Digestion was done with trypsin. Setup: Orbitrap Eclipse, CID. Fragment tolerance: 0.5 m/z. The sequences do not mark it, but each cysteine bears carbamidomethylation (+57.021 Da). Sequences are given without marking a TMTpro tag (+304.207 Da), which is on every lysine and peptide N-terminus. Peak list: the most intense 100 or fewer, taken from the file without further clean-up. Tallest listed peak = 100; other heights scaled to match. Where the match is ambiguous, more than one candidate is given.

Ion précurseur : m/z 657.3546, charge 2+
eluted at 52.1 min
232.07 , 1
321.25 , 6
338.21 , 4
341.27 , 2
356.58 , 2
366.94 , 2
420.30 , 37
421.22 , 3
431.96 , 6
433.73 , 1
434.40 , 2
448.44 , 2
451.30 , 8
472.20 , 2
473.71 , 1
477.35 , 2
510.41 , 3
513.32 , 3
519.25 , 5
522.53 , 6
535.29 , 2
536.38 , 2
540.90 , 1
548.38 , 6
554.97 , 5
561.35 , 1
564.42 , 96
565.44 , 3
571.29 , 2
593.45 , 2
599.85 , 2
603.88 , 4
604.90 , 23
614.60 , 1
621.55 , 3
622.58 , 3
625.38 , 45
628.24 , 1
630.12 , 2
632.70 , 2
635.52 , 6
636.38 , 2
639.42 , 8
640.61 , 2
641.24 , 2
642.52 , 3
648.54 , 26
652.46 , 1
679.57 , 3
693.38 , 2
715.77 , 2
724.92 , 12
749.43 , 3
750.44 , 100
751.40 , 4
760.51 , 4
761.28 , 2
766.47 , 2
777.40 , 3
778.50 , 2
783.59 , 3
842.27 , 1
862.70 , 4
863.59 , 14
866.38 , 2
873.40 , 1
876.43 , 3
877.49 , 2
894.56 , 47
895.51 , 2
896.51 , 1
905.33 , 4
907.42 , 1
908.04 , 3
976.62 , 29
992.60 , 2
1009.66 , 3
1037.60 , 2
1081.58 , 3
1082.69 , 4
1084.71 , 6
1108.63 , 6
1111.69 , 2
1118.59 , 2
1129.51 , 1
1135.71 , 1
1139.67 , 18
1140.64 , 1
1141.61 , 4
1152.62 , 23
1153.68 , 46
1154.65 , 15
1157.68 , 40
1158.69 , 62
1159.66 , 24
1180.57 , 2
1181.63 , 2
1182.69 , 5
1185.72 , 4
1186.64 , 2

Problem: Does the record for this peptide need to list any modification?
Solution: Negative.

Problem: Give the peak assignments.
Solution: 338.21 is y(2) +YR, 451.30 is y(3) +I, 564.42 is y(4) +L, 679.57 is y(5) +D, 766.47 is y(6) +S, 894.56 is y(7) +Q, 420.30 is b(1) +D, 548.38 is b(2) +Q, 635.52 is b(3) +S, 750.44 is b(4) +D, 863.59 is b(5) +L, 976.62 is b(6) +I, 1139.67 is b(7) +Y, 321.25 is y(2)-NH3, 749.43 is y(6)-NH3, 1111.69 is a(7), 648.54 is parent-H2O^2, 421.22 is b(1) 13C, 565.44 is y(4) 13C, 636.38 is b(3) 13C, 751.40 is b(4) 13C, 895.51 is y(7) 13C, 1140.64 is b(7) 13C

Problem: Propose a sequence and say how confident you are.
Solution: DQSDLIYR [99%]

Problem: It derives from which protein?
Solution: Protein translocase subunit SecA (secA, A0A5P2CGK8), residues 420 to 427.

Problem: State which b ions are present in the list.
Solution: b1, b2, b3, b4, b5, b6 and b7.